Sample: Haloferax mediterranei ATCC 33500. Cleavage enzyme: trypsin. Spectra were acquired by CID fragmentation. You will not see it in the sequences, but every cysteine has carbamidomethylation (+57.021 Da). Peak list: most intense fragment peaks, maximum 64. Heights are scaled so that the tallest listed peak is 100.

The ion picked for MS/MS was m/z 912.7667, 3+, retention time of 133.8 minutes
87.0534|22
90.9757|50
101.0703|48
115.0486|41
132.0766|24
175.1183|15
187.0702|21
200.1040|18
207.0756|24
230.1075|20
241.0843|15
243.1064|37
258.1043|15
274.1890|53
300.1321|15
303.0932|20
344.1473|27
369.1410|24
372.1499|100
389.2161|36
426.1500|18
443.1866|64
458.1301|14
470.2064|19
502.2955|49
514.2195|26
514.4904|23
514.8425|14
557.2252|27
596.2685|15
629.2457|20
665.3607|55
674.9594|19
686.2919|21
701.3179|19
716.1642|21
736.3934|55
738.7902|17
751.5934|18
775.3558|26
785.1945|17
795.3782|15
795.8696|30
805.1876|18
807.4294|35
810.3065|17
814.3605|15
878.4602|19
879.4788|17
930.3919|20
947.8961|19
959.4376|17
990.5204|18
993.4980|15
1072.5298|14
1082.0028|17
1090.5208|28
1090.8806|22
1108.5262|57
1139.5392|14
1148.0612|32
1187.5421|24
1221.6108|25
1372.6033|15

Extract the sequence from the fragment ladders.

For the precursor at m/z 912.7667 in charge state 3+, the neutral mass is 2735.278 Da.

The y ladder begins at 19.018 (water plus a proton) and is read from the C-terminus:
y1 175.1183: +156.1005 = R
y2 274.1890: +99.0707 = V
y3 389.2161: +115.0271 = D
y4 502.2955: +113.0794 = L/I
y5 665.3607: +163.0652 = Y
y6 736.3934: +71.0327 = A
y7 807.4294: +71.0360 = A
y8 878.4602: +71.0308 = A
y9 993.4980: +115.0378 = D
y10 1108.5262: +115.0282 = D
y11 1221.6108: +113.0846 = L/I
The gap from the last y ion to the whole peptide (MH+) is 1514.67, which corresponds to an unread stretch

b ladder, read from the N-terminal end, beginning with a proton (1.007):
b? 115.0486: +114.0413 = a gap consistent with N, or G + G
b? 243.1064: +128.0578 = Q
b? 372.1499: +129.0435 = E
b? 443.1866: +71.0367 = A
b? 557.2252: +114.0386 = N
b? 930.3919: +373.1667 = an unread stretch

b 930.3919 plus y 1221.6108 differs from the neutral mass plus two protons by 585.29 = an unread stretch

Reading, N- to C-terminus: {114.0413}QEAN{373.1667}{585.29}LDDAAAYLDVR (unresolved stretches are given as masses). I and L are not distinguished.

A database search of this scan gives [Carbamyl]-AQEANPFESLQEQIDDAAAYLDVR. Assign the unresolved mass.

114.0413 Da is [Carbamyl]-A, whose residues add up to 114.043.
373.1667 Da is PFE, whose residues add up to 373.164.
585.29 Da is SLQEQ, whose residues add up to 585.276.
Its calculated mass is 2735.267 Da, and the precursor gives 2735.278.

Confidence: strong, 90%
Matched peaks:
  372.15 b3
  443.19 b4
  1108.53 y10
  665.36 y5
  736.39 y6
  274.19 y2
  502.30 y4
  101.07 immonium Q
  115.05 b1
  243.11 b2
  389.22 y3
  807.43 y7
  1090.52 y19++
  557.23 b5
  1221.61 y11
  187.07 int. DA
  930.39 b8
  878.46 y8
  1082.00 y19-NH3++
  795.38 y14-NH3++
  175.12 y1
  993.50 y9